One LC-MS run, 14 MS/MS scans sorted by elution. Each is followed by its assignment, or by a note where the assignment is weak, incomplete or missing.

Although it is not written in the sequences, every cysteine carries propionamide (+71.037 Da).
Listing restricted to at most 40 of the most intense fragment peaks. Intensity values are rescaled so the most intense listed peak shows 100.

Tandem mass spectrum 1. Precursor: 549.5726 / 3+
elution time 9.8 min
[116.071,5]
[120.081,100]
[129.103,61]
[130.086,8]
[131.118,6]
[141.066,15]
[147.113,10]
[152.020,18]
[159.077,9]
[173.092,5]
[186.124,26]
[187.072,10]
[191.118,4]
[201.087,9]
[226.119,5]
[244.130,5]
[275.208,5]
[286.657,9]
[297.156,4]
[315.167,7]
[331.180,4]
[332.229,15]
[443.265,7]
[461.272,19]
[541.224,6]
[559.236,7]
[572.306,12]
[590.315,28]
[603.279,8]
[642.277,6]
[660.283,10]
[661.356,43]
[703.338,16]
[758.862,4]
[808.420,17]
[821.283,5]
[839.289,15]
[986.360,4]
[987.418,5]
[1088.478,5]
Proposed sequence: GESGEVTDDEMATRK with a sodium ion in place of a proton (+21.982 Da); the site is not settled
Assignment confidence: 0.40
What each peak is: 129.103 -> y1-H2O, 660.283 -> b7, 147.113 -> y1, 187.072 -> b2, 159.077 -> a2, 130.086 -> y1-NH3, 559.236 -> b6, 541.224 -> b6-H2O, 642.277 -> b7-H2O, 987.418 -> y8

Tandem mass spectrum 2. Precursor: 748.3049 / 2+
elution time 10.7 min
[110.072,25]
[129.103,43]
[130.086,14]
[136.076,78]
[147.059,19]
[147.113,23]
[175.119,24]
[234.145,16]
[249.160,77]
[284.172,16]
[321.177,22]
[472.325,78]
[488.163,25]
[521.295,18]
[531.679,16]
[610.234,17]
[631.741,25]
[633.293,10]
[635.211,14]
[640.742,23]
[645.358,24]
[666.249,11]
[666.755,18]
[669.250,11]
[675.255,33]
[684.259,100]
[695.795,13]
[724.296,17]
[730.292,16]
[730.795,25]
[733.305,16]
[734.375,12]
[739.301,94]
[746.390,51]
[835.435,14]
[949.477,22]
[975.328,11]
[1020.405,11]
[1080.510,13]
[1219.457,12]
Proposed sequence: YICENQDSISSK with a calcium ion in place of two protons (+37.947 Da) (unlocalised)
Assignment confidence: 0.40
What each peak is: 739.301 -> parent-H2O++, 136.076 -> immonium Y, 249.160 -> a2, 129.103 -> y1-H2O, 147.113 -> y1, 321.177 -> y3, 521.295 -> y5, 610.234 -> y10++, 234.145 -> y2, 130.086 -> y1-NH3, 1219.457 -> y10, 975.328 -> b7

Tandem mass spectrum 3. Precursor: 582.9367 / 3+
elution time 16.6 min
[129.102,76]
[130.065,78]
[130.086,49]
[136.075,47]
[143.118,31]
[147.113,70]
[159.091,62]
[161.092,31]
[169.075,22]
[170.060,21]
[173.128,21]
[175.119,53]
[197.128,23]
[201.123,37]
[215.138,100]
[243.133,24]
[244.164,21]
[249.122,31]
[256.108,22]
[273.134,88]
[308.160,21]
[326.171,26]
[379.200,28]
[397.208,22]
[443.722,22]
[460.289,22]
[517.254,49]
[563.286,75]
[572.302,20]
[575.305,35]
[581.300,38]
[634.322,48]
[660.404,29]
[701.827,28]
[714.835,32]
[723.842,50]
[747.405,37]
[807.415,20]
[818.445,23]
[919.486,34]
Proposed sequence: NWGLSVYADKPETTK and a calcium ion in place of two protons (+37.947 Da), position not fixed by the fragments
Assignment confidence: 0.40
What each peak is: 273.134 -> a2, 129.102 -> y1-H2O, 147.113 -> y1, 159.091 -> immonium W, 723.842 -> y13++, 130.086 -> y1-NH3, 136.075 -> immonium Y, 575.305 -> y5, 714.835 -> y13-H2O++

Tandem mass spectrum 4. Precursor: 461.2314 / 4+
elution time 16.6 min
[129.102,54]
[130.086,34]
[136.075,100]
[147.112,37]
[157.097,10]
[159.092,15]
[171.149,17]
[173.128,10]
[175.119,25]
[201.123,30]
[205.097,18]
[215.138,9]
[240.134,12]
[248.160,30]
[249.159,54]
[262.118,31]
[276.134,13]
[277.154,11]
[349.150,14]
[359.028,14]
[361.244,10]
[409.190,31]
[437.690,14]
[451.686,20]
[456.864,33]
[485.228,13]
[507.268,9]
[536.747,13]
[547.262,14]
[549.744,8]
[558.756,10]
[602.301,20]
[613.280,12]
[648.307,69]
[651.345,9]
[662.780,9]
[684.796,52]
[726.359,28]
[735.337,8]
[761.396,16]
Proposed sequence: LQHLENELTHDIITK plus a calcium ion in place of two protons (+37.947 Da), site not determined
Assignment confidence: 0.40
What each peak is: 129.102 -> y1-H2O, 684.796 -> b11++, 147.112 -> y1, 130.086 -> y1-NH3, 456.864 -> b11+++, 248.160 -> y2, 451.686 -> b7++, 361.244 -> y3, 558.756 -> b9++, 549.744 -> b9-H2O++

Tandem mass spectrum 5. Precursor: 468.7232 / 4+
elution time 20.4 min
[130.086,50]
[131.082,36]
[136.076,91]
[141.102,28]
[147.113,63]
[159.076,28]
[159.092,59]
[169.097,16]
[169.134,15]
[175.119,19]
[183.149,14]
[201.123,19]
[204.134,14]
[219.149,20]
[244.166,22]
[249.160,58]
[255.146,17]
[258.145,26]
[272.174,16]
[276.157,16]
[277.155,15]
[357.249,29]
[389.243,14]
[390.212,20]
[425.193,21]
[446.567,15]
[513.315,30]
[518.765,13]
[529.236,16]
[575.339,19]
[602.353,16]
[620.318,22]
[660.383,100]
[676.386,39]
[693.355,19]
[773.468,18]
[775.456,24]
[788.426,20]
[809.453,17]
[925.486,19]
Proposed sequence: no reliable match

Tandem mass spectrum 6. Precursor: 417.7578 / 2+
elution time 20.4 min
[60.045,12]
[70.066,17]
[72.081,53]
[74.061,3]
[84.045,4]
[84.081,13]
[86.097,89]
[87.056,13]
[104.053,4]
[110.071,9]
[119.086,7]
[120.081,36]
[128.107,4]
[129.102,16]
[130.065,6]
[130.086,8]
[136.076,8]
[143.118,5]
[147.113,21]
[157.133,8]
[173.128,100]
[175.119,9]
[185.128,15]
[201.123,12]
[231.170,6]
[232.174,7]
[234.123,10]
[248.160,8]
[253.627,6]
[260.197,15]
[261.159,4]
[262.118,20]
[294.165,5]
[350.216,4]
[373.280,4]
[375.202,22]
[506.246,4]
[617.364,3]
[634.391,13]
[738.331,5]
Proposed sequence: SLNFIIK
Assignment confidence: 0.95
Elemental formula: C40H67N9O10 | Cleavages seen: 4 of 6 | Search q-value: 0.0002 | Protein: Multimerin-1 (MMRN1, Q13201) | Species: Homo sapiens | Cleavage: one end was not made by the enzyme
What each peak is: 173.128 -> a2, 86.097 -> immonium L/I, 120.081 -> immonium F, 375.202 -> internal LNF, 147.113 -> y1, 262.118 -> internal NF, 129.102 -> y1-H2O, 260.197 -> y2, 87.056 -> immonium N, 84.081 -> immonium K-NH3, 634.391 -> y5, 60.045 -> a1, 201.123 -> b2, 234.123 -> internal NF-CO, 130.086 -> y1-NH3, 373.280 -> y3, 261.159 -> internal FI, 617.364 -> y5-NH3

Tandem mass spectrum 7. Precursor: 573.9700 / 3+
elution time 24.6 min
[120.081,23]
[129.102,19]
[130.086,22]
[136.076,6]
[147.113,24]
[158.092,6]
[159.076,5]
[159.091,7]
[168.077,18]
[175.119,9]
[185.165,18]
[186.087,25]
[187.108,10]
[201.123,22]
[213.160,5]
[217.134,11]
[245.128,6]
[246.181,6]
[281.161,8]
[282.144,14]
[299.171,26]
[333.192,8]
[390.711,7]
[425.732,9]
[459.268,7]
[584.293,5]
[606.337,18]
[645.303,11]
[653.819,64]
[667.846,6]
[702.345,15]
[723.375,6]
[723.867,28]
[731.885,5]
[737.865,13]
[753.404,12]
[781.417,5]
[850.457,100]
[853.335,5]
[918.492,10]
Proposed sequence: ASVQLLVQDSLNPAVK + a calcium ion in place of two protons (+37.947 Da) (site open)
Assignment confidence: 0.40
What each peak is: 147.113 -> y1, 130.086 -> y1-NH3, 129.102 -> y1-H2O, 723.375 -> y13-NH3++, 246.181 -> y2, 667.846 -> y12++, 731.885 -> y13++, 159.076 -> b2, 781.417 -> y14++

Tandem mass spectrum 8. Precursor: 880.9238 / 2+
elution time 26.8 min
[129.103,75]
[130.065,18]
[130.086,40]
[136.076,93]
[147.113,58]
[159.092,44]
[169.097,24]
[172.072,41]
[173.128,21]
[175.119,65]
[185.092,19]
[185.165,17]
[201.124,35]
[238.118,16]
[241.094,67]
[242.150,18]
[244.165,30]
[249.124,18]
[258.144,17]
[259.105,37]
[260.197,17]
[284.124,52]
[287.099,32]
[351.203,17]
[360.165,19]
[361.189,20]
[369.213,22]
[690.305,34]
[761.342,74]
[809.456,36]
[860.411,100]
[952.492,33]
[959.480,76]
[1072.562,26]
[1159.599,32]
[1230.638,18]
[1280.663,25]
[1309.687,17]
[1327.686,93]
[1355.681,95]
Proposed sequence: unidentified

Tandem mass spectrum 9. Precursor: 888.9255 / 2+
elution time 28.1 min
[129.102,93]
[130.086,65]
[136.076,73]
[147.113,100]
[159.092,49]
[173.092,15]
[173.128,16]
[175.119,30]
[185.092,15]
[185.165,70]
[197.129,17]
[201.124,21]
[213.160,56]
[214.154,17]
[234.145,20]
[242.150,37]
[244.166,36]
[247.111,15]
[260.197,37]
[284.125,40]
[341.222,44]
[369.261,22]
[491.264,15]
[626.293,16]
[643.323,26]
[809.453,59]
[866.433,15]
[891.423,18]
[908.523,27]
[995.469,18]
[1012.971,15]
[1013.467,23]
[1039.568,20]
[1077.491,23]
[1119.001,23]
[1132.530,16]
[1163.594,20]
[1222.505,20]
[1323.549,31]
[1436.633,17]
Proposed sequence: VLQLTS(+27.99)WDEDAWASK
Assignment confidence: 0.80
What each peak is: 147.113 -> y1, 129.102 -> y1-H2O, 185.165 -> a2, 130.086 -> y1-NH3, 213.160 -> b2, 159.092 -> immonium W, 341.222 -> b3, 1323.549 -> y11, 1222.505 -> y10, 234.145 -> y2, 1436.633 -> y12, 491.264 -> y4

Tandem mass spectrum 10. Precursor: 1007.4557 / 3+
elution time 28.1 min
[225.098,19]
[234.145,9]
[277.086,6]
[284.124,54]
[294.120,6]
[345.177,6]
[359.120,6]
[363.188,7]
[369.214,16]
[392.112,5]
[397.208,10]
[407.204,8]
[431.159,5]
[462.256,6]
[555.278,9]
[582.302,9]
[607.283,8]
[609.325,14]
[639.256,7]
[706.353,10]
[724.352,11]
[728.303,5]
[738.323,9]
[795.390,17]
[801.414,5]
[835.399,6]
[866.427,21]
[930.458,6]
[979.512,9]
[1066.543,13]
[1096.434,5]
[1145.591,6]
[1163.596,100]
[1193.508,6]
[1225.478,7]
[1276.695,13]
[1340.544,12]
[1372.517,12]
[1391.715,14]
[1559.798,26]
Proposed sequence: none found

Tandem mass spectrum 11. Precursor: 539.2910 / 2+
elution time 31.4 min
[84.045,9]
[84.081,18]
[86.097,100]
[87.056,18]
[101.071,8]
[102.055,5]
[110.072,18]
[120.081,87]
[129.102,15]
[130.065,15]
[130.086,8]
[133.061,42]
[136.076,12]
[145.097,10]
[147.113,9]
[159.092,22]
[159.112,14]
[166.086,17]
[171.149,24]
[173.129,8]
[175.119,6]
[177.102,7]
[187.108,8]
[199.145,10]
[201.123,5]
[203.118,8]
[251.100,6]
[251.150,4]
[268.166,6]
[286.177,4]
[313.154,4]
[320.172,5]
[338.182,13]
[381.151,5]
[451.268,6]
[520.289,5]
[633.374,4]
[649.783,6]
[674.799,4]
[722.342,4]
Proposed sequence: SIHLSINFF
Assignment confidence: 0.80
What each peak is: 86.097 -> immonium L/I, 120.081 -> immonium F, 110.072 -> immonium H, 87.056 -> immonium N, 166.086 -> y1, 338.182 -> b3, 173.129 -> a2, 451.268 -> b4, 201.123 -> b2, 320.172 -> b3-H2O, 520.289 -> b5-H2O, 313.154 -> y2, 633.374 -> b6-H2O, 251.150 -> internal IH

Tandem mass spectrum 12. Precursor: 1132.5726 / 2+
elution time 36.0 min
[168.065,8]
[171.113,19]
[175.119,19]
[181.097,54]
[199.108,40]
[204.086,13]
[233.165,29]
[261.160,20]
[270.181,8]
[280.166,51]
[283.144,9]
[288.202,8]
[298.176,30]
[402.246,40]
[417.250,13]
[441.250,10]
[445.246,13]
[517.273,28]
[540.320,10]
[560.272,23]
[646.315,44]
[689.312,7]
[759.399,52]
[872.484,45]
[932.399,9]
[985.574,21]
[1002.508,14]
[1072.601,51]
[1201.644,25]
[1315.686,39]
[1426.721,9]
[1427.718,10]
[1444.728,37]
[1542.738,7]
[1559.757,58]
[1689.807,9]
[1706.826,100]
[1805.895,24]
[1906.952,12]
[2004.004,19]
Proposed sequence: LFPTVFDENESLLLEDNIR
Assignment confidence: 0.99
Elemental formula: C102H158N24O34 | Cleavages seen: 17 of 18 | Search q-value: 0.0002 | Protein: Ceruloplasmin (CP, P00450) | Species: Homo sapiens | Cleavage: one end was not made by the enzyme
What each peak is: 1706.826 -> y14, 1559.757 -> y13, 181.097 -> internal PT-H2O, 759.399 -> y6, 1072.601 -> y9, 280.166 -> internal PTV-H2O, 872.484 -> y7, 646.315 -> y5, 402.246 -> y3, 199.108 -> internal PT, 1315.686 -> y11, 1444.728 -> y12, 298.176 -> internal PTV, 233.165 -> a2, 517.273 -> y4, 1201.644 -> y10, 1805.895 -> y15, 560.272 -> internal PTVFD, 985.574 -> y8, 261.160 -> b2, 175.119 -> y1, 2004.004 -> y17, 171.113 -> internal PT-CO, 1002.508 -> y17++, 445.246 -> internal FPTV, 1906.952 -> y16, 540.320 -> b5-H2O, 441.250 -> b4-H2O, 1427.718 -> y12-H2O M+1, 1426.721 -> y12-H2O, 1689.807 -> y14-NH3, 288.202 -> y2, 689.312 -> internal PTVFDE, 1542.738 -> y13-NH3

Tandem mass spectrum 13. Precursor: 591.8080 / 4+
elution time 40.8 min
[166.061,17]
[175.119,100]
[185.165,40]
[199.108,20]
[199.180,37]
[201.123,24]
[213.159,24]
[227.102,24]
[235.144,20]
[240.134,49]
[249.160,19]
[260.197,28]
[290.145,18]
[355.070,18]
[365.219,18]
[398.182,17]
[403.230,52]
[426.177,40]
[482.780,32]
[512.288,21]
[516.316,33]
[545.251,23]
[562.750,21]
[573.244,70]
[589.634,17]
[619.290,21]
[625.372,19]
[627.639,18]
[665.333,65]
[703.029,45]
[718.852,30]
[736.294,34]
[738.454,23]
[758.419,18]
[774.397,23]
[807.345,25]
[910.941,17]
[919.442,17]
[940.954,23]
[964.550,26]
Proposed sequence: GTVLLDLQETSLAGVANQLLDR with a calcium ion in place of two protons (+37.947 Da) (unlocalised)
Assignment confidence: 0.40
What each peak is: 175.119 -> y1, 403.230 -> y3, 240.134 -> b3-H2O, 516.316 -> y4, 940.954 -> y17++, 290.145 -> y2, 758.419 -> y6

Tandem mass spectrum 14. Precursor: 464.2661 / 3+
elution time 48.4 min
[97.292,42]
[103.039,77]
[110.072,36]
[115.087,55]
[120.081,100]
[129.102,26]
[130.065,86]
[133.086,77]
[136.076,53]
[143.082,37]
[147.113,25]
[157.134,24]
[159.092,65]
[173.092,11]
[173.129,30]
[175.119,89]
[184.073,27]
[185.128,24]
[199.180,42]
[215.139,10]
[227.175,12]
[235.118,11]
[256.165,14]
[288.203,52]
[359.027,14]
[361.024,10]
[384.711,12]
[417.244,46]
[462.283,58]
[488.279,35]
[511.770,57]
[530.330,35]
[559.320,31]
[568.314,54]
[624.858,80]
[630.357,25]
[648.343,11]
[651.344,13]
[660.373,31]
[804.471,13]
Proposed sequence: unknown

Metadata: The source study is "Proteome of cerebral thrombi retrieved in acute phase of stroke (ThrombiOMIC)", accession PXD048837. Derived from Homo sapiens. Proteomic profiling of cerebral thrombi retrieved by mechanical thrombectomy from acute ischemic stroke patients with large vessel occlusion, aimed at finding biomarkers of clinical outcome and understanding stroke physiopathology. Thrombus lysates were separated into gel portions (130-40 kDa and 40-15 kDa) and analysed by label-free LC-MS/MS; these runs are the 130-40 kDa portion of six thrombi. Conditions of this sample: material: cerebral thrombus; clinical group: acute ischemic stroke with large vessel occlusion; treatment: mechanical thrombectomy; extract: gel portion 130-40 kDa, in-gel tryptic digest. Protein digestion was performed with trypsin. The instrument was Q Exactive, and the fragmentation method was HCD.